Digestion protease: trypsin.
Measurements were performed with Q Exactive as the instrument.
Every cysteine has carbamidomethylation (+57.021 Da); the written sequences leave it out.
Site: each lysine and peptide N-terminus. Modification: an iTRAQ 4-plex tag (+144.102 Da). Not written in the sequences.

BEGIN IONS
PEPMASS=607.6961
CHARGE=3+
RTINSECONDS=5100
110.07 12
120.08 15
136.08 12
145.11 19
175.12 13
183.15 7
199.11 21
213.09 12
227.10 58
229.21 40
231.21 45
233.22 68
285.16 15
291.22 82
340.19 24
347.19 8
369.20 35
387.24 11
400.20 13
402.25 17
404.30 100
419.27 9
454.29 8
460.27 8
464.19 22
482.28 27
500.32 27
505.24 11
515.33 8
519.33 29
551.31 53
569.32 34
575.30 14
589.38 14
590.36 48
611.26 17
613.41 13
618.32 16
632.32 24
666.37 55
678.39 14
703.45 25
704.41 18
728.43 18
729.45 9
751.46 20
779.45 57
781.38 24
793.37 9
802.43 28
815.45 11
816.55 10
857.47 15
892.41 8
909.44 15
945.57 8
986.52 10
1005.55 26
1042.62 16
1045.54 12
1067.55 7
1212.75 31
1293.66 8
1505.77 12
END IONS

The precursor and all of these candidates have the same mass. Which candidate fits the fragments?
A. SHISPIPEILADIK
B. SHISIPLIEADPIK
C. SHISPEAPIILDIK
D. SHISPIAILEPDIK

Candidate A: SHISPIPEILADIK. b and y ions matched to peaks: 14 for A, 8 for B, 8 for C and 10 for D.

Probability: 0.99
Fragment annotation: {"110.07": "H immonium", "145.11": "tag ion", "199.11": "internal PE-CO", "227.10": "internal PE", "285.16": "b4++", "291.22": "y1+", "340.19": "internal IPE", "369.20": "b2+", "404.30": "y2+", "454.29": "a3+", "482.28": "b3+", "519.33": "y3+", "551.31": "b4-H2O+", "569.32": "b4+", "590.36": "y4+", "666.37": "b5+", "703.45": "y5+", "751.46": "a6+", "779.45": "b6+", "945.57": "y7+", "1005.55": "b8+", "1042.62": "y8+"}
Likely interfering peptide: AMLDGLGIQYIENSR (3+, m/z 608.65): y1+ 175.12, b2+ 347.19, b3+ 460.27, y4+ 505.24, b4+ 575.30, y5+ 618.32, b5+ 632.32, b7+ 802.43, y7+ 909.44